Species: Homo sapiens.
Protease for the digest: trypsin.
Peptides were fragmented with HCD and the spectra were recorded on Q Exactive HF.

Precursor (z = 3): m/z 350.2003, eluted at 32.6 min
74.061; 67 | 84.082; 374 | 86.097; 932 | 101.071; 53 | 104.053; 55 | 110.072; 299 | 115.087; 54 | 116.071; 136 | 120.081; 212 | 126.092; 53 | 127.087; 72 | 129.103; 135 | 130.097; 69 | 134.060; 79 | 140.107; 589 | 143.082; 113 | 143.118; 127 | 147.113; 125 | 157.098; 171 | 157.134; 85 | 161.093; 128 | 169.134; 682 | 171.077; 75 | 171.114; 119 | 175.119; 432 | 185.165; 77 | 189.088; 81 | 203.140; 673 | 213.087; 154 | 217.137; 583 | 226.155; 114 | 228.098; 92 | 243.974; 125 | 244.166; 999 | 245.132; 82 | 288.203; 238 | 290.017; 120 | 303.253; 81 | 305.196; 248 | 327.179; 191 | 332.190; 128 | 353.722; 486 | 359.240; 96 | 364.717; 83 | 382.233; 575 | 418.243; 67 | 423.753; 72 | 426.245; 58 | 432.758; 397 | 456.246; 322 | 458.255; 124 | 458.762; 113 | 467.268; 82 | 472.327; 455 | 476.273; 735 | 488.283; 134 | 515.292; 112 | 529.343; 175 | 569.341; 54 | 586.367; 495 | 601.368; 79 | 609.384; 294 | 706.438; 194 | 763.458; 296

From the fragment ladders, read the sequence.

Taking the precursor at m/z 350.2003 with its charge of 3+, we get a neutral mass of 1047.579 Da.

y-ion ladder, read starting at the C-terminus, from H2O plus a proton (19.018):
y1 175.119: +156.101 = R
y2 288.203: +113.084 = L/I
y? 472.327: +184.124 = perhaps A + L/I (order unknown)
y? 609.384: +137.057 = H
y? 706.438: +97.054 = P
y? 763.458: +57.020 = G
The last y ion falls 285.13 short of MH+, which corresponds to perhaps E + R, or V + W (order unknown)

Partial sequence: [285.13 Da]GPH[184.124 Da]LR. L = Leu or Ile.

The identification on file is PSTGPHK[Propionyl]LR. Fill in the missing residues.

285.13 = PST (calculated 285.132)
184.124 = K[Propionyl] (calculated 184.121)
Peptide mass: 1047.583 Da (calculated).

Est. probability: 0.90
Interpreted peaks: 74.06 [Imm-T], 86.10 [Imm-L/I], 110.07 [Imm-H], 157.10 [a2], 161.09 [int. ST-28], 171.08 [int. ST-18], 175.12 [y1], 189.09 [int. ST], 288.20 [y2], 305.20 [y4^2+], 353.72 [y5^2+], 382.23 [y6^2+], 423.75 [y7-18^2+], 432.76 [y7^2+], 467.27 [y8-18^2+], 472.33 [y3], 476.27 [y8^2+], 609.38 [y4], 706.44 [y5], 763.46 [y6]